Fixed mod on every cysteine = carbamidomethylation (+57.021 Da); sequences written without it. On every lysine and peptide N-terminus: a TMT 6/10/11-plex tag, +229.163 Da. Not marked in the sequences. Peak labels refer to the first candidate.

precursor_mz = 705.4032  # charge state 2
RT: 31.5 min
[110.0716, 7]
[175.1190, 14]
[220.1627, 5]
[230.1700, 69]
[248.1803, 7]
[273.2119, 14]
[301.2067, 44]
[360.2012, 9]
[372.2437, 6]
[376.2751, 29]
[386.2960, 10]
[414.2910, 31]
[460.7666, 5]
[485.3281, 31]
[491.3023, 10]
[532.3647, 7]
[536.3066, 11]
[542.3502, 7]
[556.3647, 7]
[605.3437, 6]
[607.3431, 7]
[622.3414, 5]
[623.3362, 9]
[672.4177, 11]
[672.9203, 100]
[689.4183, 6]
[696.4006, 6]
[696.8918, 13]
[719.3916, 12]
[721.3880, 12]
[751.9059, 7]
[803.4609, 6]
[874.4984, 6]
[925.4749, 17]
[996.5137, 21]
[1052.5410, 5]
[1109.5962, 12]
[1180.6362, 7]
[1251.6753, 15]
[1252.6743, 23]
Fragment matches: 376.2751 is y1, 536.3066 is y2, 607.3431 is y3, 721.3880 is y4, 925.4749 is y6, 996.5137 is y7, 1109.5962 is y8, 301.2067 is b1, 414.2910 is b2, 485.3281 is b3, 542.3502 is b4, 689.4183 is b5, 803.4609 is b6, 874.4984 is b7, 273.2119 is a1, 386.2960 is a2, 696.4006 is precursor-H2O^2, 696.8918 is precursor-NH3^2, 230.1700 is whole tag
Sequences that fit: {"AIAGFNACK": "99%"}
Modifications: only the fixed ones | Formula: C57[13C]8H106N14[15N]2O16S | Calculated monoisotopic mass: 1408.7903 Da | Precursor error: +1.1 ppm | Protein: 3-oxoacyl-[acyl-carrier-protein] synthase 2 (fabF, A0ABX6NFX6) | Peptide ends: one end was not made by the enzyme | Order not shown by the fragments: none

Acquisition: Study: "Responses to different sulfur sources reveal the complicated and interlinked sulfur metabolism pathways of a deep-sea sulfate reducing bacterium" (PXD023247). The analysed material came from Oceanidesulfovibrio marinus. Digestion was done with trypsin. Tandem mass spectra were obtained on Q Exactive Plus by means of HCD fragmentation.